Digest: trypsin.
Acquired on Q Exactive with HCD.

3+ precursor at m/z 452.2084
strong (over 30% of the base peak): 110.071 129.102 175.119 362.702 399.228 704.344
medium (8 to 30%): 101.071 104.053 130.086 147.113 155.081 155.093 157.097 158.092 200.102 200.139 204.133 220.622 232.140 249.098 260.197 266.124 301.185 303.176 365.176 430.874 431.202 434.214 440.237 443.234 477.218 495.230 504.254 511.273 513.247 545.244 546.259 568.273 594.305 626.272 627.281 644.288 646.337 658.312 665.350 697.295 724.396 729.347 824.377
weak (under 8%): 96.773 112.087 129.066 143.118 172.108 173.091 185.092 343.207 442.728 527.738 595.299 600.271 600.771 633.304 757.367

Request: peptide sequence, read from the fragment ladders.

Precursor at m/z 452.2084 and 3+, hence neutral mass 1353.603 Da.

y ions read from the C-terminal end; the starting point is water plus a proton (19.018):
y1 175.119: +156.101 = R
y2 232.140: +57.021 = G
y3 303.176: +71.036 = A
y4 440.237: +137.061 = H
y5 511.273: +71.036 = A
y6 658.312: +147.039 = M(+15.99)
y7 729.347: +71.035 = A
The gap from the last y ion to the whole peptide (MH+) is 625.26, which corresponds to unidentified residues

Series: b; read from: N-terminus; start: a proton (1.007):
b2 266.124: +265.117 = a gap that could be H + Q
b(n) 495.230: +229.106 = a gap that could be Q + T
b(n) 626.272: +131.042 = M

What the steps support is <265.117><229.106>MAM(+15.99)AHAGR; they leave the rest open.

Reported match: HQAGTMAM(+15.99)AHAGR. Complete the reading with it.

265.117 Da is HQ, whose residues add up to 265.117.
229.106 Da is AGT, whose residues add up to 229.106.
Calculated mass 1353.603 Da; observed 1353.603 Da.

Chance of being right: 99%
Peak annotations:
  175.119 y1
  232.140 y2
  303.176 y3
  440.237 y4
  220.622 y4(2+)
  511.273 y5
  658.312 y6
  729.347 y7
  365.176 y7(2+)
  545.244 y11(2+)
  266.124 b2
  495.230 b5
  626.272 b6
  158.092 y1-NH3
  665.350 y7-CH4SO
  513.247 y11-CH4SO(2+)
  600.271 y12-H2O(2+)
  600.771 y12-NH3(2+)
  249.098 b2-NH3
  477.218 b5-H2O
  430.874 p-CH4SO(3+)
  101.071 imm. Q
  104.053 imm. M
  110.071 imm. H
  112.087 imm. R-NH3